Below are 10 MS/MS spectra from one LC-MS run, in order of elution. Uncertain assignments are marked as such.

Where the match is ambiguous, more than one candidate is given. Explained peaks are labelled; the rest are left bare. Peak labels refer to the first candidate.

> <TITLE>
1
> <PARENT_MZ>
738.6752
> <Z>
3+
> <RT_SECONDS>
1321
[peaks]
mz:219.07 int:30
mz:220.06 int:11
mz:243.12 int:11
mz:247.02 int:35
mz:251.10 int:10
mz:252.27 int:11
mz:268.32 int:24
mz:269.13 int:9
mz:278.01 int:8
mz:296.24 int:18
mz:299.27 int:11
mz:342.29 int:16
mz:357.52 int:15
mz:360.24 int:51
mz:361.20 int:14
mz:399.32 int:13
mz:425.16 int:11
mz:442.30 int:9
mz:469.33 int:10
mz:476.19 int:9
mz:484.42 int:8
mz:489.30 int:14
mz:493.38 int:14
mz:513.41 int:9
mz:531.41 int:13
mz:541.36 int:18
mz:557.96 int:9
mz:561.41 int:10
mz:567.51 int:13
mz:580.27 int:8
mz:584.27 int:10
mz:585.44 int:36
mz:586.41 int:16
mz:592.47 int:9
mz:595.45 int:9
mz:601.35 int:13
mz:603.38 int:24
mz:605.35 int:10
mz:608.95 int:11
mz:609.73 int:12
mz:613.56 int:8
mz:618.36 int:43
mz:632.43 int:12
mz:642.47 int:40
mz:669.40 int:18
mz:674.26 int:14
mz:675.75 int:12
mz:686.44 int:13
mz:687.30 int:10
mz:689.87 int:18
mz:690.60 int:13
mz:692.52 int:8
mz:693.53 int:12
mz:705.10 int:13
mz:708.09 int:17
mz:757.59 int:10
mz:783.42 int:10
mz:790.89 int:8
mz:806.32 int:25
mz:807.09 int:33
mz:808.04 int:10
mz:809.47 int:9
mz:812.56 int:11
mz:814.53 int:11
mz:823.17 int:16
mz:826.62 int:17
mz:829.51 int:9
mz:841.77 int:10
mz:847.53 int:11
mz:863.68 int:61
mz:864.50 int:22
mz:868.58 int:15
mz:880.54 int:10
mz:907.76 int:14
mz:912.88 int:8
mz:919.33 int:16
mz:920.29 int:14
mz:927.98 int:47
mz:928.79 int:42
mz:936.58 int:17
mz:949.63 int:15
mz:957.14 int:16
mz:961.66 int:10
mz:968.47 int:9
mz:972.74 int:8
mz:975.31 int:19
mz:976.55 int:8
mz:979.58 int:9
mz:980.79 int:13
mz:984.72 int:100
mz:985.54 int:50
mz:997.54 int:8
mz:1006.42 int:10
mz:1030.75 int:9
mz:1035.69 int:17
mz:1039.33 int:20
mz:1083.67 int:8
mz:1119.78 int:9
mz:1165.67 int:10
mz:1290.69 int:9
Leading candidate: unidentified

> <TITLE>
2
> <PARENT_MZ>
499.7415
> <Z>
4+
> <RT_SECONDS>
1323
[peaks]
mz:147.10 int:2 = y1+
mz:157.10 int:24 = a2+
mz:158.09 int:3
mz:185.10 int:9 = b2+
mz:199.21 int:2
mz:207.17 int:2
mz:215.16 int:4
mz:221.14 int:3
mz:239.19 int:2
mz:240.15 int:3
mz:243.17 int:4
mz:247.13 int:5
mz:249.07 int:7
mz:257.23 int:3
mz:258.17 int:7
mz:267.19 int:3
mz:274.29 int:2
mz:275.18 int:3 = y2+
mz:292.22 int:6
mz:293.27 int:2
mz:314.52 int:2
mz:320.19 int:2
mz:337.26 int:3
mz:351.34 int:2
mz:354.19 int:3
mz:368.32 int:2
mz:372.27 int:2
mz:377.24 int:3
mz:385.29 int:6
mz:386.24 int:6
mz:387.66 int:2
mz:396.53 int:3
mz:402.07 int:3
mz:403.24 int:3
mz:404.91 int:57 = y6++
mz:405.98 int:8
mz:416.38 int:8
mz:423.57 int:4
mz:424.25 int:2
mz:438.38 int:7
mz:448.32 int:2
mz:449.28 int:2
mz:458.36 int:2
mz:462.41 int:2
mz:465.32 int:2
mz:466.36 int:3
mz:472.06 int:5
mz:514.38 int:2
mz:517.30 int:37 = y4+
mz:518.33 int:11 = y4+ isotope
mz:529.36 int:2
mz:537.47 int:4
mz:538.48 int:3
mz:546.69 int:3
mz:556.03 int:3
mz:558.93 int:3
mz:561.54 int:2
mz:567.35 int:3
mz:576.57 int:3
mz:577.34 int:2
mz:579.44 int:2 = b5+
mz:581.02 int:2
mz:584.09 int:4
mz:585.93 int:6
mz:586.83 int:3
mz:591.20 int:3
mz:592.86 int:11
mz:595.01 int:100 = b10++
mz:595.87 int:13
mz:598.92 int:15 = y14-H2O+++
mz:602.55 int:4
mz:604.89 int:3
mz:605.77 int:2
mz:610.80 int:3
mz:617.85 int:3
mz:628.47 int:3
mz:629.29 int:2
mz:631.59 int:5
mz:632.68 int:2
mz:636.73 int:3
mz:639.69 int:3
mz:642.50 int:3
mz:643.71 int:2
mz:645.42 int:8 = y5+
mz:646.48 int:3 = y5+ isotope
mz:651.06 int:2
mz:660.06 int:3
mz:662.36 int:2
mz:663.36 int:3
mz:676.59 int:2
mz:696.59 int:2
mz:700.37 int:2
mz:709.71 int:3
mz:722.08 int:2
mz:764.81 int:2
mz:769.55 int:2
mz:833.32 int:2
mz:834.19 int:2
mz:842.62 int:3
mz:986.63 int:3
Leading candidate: ALEHKVDLEDYKNQQK plus a calcium ion in place of two protons (+37.947 Da), site not determined - high, 90%

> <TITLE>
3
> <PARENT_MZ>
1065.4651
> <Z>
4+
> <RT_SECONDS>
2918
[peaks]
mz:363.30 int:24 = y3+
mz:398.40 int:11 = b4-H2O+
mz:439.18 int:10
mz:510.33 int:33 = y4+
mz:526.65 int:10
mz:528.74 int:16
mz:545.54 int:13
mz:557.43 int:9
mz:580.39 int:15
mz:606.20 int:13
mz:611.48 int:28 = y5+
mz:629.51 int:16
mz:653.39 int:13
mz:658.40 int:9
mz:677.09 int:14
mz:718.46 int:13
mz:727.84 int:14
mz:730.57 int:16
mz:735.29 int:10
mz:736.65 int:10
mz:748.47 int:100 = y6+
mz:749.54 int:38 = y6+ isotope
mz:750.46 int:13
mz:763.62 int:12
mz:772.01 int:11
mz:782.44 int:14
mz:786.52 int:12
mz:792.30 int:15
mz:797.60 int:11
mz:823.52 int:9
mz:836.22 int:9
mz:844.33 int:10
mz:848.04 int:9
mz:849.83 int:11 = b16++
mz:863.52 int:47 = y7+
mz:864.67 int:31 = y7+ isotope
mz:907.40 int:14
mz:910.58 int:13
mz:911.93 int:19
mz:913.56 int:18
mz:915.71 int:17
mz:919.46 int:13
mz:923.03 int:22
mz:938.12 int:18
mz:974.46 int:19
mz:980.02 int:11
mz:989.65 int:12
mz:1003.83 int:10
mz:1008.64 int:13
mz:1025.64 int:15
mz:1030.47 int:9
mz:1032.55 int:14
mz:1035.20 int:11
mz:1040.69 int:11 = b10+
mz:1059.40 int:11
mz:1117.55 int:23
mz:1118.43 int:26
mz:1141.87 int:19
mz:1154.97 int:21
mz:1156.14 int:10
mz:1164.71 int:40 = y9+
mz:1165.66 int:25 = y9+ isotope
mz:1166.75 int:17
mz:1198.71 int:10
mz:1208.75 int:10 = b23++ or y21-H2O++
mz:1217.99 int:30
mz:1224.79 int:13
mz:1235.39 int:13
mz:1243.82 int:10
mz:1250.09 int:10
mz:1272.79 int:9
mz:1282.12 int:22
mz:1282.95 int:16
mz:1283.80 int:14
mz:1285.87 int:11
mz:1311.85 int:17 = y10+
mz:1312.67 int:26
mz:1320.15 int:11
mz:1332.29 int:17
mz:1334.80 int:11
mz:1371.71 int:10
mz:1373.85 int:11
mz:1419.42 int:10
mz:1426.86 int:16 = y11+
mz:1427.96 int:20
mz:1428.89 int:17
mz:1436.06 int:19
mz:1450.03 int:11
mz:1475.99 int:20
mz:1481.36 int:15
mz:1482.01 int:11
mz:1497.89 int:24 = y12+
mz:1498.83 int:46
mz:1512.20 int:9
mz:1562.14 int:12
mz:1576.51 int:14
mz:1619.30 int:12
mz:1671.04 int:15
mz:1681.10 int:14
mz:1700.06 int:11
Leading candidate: TVTNAEGHTETTKEVVKSEDGSDC[Propionamide]GDADFDWDHTFSTR - moderate, 65%

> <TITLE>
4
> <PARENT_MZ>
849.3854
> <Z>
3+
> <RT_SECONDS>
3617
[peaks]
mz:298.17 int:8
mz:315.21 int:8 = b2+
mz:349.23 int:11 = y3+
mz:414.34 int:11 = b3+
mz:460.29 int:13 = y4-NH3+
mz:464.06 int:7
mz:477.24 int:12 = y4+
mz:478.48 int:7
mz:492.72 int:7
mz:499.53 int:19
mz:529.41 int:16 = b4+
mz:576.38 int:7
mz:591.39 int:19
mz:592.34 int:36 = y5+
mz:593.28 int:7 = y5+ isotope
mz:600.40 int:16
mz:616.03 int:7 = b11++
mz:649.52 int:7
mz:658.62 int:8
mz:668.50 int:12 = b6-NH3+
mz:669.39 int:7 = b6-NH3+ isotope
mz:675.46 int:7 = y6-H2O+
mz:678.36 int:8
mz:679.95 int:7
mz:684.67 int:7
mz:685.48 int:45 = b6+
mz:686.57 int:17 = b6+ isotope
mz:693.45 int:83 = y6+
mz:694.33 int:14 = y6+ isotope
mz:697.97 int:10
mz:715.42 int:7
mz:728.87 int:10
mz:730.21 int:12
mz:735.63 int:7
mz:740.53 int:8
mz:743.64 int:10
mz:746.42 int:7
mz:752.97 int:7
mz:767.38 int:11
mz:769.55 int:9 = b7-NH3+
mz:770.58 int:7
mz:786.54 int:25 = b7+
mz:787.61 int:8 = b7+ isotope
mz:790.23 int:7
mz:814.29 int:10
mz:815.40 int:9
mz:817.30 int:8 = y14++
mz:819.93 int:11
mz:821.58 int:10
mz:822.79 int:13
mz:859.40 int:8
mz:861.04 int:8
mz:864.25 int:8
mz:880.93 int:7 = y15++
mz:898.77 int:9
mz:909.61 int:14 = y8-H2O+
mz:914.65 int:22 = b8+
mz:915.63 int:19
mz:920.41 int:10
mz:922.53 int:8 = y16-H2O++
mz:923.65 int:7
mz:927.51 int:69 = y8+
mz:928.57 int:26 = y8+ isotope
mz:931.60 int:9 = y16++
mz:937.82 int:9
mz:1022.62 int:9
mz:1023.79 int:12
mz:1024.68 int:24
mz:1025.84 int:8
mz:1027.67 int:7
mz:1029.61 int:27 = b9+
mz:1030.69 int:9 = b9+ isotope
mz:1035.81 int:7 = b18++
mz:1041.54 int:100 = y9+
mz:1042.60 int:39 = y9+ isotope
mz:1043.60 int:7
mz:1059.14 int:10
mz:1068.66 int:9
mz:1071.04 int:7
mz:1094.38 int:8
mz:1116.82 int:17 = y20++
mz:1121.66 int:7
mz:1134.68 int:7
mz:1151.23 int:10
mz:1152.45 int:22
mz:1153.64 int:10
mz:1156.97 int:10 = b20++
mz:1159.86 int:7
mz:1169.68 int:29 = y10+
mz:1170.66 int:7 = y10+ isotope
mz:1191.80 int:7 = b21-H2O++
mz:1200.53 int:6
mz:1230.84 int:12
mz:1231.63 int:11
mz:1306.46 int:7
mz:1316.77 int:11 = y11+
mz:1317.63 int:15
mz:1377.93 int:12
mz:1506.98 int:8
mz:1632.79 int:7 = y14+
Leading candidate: WKVDGVTQN[Deamidated]SNFQNSFTDQDSK - moderate, 80%; else WKVDGVTQNSN[Deamidated]FQNSFTDQDSK - very low, 10%; else WKVDGVTQ[Deamidated]NSNFQNSFTDQDSK - very low, 10%
Localization is not certain.

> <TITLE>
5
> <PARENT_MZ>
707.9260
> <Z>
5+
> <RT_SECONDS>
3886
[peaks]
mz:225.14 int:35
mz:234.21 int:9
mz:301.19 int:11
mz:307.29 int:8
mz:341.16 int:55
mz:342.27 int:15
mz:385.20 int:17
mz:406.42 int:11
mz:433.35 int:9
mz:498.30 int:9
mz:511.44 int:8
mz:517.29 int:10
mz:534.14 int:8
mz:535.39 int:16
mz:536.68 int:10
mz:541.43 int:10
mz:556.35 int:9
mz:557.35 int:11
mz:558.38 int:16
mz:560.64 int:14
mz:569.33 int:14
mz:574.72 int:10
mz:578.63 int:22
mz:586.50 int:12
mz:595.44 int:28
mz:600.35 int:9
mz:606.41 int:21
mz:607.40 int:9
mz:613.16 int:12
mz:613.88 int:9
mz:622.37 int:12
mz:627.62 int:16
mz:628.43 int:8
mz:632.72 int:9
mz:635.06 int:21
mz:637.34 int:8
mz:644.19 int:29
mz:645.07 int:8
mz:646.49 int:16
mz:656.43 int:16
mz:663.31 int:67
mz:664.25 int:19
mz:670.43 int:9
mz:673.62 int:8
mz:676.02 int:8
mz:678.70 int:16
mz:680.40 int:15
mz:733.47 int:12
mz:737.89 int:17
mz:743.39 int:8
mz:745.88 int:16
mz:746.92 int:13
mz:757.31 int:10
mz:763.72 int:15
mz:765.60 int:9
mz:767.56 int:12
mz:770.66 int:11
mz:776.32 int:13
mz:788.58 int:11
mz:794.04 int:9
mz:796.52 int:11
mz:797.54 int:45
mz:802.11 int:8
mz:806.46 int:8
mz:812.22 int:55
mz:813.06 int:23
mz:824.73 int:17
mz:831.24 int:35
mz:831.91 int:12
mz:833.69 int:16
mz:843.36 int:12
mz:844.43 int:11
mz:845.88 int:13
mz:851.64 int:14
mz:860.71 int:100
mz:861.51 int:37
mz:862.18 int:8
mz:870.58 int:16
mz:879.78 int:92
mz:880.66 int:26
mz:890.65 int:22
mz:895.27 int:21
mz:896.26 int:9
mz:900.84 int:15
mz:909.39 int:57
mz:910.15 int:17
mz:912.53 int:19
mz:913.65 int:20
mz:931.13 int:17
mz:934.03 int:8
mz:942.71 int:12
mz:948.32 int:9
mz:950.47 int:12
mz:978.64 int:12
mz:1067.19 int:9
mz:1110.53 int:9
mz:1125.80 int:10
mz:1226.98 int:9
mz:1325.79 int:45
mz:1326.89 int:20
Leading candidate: unidentified

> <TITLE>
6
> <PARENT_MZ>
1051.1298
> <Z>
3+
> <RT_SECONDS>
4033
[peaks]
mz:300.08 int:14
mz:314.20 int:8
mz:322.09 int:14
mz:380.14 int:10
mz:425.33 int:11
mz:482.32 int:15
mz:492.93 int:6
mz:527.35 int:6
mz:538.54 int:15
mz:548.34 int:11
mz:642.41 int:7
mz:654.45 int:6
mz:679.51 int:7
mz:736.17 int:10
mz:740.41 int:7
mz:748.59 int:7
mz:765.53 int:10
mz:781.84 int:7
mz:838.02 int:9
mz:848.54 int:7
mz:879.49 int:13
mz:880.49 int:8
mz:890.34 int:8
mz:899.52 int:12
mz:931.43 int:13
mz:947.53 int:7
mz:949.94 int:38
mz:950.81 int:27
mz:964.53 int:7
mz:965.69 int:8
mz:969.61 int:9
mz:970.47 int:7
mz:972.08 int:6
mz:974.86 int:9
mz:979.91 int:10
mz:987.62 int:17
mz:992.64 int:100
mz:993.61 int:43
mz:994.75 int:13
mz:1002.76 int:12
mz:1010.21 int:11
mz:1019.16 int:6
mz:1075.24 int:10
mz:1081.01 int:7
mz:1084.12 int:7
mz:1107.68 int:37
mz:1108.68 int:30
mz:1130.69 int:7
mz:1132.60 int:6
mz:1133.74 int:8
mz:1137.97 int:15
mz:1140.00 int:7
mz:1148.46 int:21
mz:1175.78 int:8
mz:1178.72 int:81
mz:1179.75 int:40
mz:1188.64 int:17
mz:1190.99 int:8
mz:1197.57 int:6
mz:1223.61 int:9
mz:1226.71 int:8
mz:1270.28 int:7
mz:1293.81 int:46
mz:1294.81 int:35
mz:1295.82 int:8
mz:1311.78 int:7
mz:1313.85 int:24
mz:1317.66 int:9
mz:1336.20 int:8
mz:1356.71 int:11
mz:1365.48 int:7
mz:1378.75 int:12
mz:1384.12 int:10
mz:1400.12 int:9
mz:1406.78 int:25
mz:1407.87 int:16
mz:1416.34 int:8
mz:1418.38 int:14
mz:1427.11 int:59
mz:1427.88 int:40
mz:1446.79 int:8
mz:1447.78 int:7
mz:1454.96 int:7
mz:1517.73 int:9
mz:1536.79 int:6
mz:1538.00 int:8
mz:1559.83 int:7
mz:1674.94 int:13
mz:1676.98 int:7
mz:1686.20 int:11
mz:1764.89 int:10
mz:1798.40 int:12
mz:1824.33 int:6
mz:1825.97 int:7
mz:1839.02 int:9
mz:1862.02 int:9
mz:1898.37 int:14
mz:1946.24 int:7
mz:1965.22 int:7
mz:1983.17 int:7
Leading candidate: no reliable match

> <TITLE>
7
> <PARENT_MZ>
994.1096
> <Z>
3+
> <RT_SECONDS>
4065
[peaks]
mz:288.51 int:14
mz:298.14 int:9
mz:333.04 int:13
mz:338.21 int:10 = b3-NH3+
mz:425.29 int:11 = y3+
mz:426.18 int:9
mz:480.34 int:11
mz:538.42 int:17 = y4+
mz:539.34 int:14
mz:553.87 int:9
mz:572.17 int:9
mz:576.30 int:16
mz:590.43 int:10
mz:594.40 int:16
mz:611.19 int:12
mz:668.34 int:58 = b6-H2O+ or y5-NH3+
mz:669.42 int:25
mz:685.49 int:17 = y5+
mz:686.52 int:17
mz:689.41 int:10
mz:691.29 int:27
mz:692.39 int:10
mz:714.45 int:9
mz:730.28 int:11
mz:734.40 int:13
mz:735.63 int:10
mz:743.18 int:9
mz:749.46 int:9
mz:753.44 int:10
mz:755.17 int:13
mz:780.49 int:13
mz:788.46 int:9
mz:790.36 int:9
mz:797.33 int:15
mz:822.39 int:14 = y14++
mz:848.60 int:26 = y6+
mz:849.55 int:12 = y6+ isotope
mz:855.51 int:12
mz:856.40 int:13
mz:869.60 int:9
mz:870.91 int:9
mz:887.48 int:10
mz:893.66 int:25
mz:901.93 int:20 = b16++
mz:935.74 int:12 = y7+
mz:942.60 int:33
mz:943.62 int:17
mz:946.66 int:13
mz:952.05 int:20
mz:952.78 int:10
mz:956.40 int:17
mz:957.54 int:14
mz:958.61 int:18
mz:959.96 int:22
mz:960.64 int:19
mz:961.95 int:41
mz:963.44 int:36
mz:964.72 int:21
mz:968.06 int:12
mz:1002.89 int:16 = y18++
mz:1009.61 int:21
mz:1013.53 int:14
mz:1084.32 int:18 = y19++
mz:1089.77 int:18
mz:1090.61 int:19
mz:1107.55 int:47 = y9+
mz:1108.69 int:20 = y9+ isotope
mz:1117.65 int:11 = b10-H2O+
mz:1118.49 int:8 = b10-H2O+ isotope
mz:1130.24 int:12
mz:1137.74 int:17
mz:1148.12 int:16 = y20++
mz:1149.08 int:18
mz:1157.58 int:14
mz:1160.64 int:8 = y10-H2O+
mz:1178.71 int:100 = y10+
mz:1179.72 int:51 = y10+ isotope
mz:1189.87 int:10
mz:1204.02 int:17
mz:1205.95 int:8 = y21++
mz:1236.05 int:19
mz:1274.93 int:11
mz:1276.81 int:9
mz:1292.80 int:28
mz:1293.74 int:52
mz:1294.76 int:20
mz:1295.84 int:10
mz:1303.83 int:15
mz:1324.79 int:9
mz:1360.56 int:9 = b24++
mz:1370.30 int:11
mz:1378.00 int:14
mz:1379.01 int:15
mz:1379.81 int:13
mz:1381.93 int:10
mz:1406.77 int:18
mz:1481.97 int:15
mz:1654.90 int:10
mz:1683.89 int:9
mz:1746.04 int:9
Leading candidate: QPESEDKYGTTTSQLDADGSYFLYSR and a sodium ion in place of a proton (+21.982 Da), position not fixed by the fragments - high, 90%

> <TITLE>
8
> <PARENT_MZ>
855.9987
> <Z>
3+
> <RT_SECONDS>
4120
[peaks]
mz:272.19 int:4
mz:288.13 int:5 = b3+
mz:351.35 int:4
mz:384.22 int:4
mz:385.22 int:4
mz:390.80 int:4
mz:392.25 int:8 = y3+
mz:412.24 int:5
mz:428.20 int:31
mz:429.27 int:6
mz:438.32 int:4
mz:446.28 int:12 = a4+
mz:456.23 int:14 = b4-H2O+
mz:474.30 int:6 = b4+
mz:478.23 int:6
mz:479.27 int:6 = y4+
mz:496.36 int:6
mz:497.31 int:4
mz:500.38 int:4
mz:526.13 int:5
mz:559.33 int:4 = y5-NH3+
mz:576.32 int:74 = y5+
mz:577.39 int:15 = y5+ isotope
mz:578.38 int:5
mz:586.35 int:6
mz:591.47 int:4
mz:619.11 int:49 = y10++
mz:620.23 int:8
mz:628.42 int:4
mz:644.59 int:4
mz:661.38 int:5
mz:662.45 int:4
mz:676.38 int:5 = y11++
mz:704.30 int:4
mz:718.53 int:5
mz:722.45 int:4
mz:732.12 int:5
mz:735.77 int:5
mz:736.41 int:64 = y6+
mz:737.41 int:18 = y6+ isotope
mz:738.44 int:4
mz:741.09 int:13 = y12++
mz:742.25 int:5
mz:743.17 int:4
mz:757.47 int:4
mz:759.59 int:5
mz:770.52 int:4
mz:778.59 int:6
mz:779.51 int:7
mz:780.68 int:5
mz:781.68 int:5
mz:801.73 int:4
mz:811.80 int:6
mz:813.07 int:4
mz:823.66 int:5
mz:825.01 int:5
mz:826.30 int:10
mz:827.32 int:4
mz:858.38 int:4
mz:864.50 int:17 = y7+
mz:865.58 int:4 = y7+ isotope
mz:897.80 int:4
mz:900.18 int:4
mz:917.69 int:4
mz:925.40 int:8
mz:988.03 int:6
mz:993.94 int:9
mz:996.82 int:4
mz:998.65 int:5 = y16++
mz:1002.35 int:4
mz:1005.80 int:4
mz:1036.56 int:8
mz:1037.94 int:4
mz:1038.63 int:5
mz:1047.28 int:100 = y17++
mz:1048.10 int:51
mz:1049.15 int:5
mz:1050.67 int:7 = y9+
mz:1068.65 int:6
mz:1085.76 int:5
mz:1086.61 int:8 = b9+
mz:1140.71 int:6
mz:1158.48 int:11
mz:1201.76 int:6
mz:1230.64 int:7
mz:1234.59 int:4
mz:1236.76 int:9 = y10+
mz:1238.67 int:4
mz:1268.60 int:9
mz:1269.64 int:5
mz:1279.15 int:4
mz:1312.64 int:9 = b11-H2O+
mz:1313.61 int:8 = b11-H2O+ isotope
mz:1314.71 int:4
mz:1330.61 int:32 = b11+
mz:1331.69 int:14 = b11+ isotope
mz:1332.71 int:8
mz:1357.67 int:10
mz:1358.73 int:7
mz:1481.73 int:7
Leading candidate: ETGWPFC[Carbamidomethyl]ADEDWGEKC[Carbamidomethyl]PSGC[Carbamidomethyl]R with a sodium ion in place of a proton (+21.982 Da); the site is not settled - high, 90%

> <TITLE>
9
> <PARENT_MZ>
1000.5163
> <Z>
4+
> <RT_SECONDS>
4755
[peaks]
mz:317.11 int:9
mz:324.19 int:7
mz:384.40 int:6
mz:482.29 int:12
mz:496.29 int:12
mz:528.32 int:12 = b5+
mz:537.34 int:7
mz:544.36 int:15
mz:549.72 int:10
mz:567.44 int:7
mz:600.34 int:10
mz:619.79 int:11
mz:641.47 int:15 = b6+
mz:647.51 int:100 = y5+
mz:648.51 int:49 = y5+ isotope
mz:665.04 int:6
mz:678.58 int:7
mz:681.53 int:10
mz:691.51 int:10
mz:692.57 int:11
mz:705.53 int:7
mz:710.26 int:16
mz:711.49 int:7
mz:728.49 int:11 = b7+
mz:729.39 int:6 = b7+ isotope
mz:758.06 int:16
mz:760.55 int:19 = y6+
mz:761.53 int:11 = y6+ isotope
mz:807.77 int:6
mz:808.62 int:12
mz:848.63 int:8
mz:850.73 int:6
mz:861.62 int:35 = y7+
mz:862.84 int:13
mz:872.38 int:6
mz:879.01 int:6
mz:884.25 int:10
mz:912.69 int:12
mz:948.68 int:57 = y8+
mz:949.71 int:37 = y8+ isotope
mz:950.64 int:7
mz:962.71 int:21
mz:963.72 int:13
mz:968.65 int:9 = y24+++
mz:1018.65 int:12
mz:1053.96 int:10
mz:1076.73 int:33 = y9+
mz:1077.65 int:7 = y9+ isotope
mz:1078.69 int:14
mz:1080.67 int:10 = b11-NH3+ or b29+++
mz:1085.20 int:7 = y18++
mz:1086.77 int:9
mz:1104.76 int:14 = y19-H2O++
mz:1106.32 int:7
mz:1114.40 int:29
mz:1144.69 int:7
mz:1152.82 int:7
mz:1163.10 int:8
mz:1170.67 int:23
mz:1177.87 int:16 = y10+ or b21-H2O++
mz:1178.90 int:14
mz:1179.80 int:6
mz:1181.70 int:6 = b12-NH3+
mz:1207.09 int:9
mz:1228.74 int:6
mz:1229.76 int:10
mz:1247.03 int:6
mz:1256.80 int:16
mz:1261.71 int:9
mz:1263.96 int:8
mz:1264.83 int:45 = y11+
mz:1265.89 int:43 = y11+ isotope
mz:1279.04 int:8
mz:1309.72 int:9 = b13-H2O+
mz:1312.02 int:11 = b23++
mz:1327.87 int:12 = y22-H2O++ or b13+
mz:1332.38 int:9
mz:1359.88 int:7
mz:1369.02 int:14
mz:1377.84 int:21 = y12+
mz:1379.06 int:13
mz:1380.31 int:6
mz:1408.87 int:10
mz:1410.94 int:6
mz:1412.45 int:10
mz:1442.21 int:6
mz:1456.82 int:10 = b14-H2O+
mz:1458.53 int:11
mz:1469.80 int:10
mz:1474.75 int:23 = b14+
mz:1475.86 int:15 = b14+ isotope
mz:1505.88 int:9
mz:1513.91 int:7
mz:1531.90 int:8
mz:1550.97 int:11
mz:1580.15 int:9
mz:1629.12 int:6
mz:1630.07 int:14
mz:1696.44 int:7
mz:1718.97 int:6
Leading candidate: EGFGHLSPTGNTEFWLGNEK[Carbamidomethyl]IHLISTQSTIPYVLR - very low, 25%; else EGFGHLSPTGNTEFWLGNEKIH[Carbamidomethyl]LISTQSTIPYVLR - very low, 15%
Localization is not certain.

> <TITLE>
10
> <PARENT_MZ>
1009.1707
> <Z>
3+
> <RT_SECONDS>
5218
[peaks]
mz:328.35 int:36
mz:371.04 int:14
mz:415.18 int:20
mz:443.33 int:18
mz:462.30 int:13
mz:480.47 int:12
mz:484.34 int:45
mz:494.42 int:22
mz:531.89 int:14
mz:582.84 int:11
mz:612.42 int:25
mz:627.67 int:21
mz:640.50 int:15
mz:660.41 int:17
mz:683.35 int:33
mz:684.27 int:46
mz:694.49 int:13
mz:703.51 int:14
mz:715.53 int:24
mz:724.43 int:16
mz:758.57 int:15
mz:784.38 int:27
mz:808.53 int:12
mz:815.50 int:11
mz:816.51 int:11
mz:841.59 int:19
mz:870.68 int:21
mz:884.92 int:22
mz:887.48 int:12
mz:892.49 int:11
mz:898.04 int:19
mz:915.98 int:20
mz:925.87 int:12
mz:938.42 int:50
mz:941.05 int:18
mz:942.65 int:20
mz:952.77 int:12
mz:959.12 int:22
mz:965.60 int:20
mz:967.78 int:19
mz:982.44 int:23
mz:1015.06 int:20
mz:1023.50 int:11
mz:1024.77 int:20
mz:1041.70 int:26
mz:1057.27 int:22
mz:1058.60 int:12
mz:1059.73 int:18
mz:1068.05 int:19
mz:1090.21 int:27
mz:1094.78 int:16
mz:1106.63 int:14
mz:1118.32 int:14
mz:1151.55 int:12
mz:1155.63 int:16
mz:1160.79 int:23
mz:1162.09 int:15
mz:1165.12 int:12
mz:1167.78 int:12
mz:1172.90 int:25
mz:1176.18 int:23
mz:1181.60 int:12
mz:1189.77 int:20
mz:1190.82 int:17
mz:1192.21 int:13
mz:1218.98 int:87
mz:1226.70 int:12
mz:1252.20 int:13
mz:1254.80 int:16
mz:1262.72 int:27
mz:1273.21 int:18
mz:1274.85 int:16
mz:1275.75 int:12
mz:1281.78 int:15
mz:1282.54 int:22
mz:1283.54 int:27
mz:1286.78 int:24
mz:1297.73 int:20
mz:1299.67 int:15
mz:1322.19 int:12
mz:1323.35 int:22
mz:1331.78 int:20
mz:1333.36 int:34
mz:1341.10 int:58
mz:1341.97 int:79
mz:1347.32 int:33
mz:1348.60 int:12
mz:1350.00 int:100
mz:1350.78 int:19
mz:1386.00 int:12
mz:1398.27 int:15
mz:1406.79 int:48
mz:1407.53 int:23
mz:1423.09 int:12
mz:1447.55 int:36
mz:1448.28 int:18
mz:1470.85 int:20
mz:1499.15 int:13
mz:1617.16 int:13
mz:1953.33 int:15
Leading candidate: no confident match

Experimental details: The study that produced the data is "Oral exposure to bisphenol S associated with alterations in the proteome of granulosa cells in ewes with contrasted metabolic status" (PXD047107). The sample was prepared from Ovis aries. The sample: strain: Ile-de-France; material: granulosa cells from preovulatory follicles; fraction: gel band 3. Protease: trypsin. The measurements were made on LTQ Orbitrap Velos. Fragment tolerance: 0.5 m/z.